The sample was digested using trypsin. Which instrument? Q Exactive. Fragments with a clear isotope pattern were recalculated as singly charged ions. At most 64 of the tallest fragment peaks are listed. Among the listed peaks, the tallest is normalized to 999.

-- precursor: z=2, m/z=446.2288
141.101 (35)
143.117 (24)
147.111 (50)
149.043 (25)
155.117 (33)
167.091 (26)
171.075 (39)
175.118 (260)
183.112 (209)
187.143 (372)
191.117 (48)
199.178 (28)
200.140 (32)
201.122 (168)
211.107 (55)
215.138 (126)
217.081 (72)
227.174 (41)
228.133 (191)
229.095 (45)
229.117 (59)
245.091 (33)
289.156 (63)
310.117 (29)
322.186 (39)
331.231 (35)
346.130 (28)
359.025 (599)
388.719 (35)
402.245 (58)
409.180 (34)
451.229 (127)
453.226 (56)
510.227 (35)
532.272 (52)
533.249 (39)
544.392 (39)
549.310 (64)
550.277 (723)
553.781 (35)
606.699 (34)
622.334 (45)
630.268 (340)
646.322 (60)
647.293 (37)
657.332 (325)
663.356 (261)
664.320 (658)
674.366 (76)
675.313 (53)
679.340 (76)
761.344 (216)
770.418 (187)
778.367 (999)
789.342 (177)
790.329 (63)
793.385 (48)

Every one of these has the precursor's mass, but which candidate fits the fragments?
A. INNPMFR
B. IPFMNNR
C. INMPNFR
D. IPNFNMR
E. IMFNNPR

Answer A: INNPMFR. Matches among the b and y ions: 7 for A, 2 for B, 5 for C, 2 for D and 2 for E.

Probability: 0.99
Peak labels: 778.367 [y6], 550.277 [y4], 664.320 [y5], 175.118 [y1], 761.344 [y6-NH3], 228.133 [b2], 453.226 [y3], 211.107 [b2-NH3], 532.272 [y4-H2O], 322.186 [y2], 533.249 [y4-NH3], 647.293 [y5-NH3], 200.140 [a2]